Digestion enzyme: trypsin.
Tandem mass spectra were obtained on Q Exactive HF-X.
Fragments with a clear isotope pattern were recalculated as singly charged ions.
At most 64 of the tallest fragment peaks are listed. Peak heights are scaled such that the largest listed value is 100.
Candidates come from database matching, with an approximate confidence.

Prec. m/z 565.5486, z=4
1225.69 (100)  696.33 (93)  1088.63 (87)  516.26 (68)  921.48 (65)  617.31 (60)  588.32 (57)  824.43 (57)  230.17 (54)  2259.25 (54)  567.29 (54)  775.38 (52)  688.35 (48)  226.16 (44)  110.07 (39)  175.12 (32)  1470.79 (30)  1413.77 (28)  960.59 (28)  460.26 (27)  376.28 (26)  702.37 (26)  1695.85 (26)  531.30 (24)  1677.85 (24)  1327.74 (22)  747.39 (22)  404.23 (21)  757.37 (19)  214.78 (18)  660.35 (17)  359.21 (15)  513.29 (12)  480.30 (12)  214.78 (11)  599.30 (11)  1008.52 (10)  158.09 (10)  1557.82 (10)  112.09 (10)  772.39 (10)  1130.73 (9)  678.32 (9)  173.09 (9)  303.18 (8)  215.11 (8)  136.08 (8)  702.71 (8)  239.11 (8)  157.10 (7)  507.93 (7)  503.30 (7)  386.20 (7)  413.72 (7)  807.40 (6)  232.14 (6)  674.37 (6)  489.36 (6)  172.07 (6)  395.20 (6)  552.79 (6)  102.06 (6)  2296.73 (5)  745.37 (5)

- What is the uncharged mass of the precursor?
  The neutral mass is 2258.165 Da, from (m/z − 1.00728) × 4.

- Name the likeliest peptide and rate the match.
    (tmt)-ETAGNSGSTHEGREQLK(tmt), 0.99

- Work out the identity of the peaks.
  376.28  y1
489.36  y2
480.30  y6²⁺
1088.63  y7
1225.69  y8
1413.77  y10
1470.79  y11
1557.82  y12
359.21  b1
460.26  b2
531.30  b3
588.32  b4
702.37  b5
757.37  b13²⁺
513.29  b3-H2O
503.30  a3
674.37  a5
102.06  imm E
110.07  imm H
112.09  imm R-NH3
230.17  cleaved tag